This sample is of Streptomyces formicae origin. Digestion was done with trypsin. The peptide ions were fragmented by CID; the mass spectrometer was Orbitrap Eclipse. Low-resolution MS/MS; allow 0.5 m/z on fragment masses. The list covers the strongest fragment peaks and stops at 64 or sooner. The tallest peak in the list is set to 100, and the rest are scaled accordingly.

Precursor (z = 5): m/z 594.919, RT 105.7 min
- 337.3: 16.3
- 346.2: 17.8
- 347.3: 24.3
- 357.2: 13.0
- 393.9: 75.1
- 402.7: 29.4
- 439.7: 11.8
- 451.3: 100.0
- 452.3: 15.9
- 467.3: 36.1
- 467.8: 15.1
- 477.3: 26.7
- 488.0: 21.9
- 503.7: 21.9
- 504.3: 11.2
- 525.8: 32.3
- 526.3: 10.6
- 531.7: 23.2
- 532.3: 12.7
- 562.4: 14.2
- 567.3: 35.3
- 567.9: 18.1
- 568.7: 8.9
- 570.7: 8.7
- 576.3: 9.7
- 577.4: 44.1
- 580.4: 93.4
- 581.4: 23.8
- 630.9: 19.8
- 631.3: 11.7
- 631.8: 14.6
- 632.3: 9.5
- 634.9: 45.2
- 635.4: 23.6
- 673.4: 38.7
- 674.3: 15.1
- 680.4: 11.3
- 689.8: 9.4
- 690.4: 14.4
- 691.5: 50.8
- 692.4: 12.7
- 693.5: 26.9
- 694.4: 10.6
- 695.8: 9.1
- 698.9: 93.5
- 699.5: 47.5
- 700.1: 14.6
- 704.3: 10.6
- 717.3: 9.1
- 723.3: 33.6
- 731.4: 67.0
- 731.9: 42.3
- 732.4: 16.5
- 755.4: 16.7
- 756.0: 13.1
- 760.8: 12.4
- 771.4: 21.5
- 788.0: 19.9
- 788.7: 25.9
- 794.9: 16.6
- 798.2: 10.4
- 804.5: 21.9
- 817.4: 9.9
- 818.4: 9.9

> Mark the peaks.
451.3  y1 +K[TMTpro]
580.4  y2 +E
693.5  y3 +L
577.4  y7^2
634.9  y8^2 +D
698.9  y9^2 +Q
477.3  b2 +[TMTpro]-GD
691.5  b4 +IT
804.5  b5 +L
731.4  b11^2
788.0  b12^2 +L
673.4  b4-18
562.4  a3 or y2-18
452.3  y1+i
581.4  y2+i
674.3  b4-18+i
692.4  b4+i
694.4  y3+i

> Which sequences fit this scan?
[TMTpro]-GDITLEEAEQALQDFQGQLEK[TMTpro], probability 99%

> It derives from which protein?
Multifunctional oxoglutarate decarboxylase/oxoglutarate dehydrogenase thiamine pyrophosphate-binding subunit/dihydrolipoyllysine-residue succinyltransferase subunit (J4032_06885, A0ABY3WLB5), residues 836 to 856 (not unique: other genes encoding it, 1).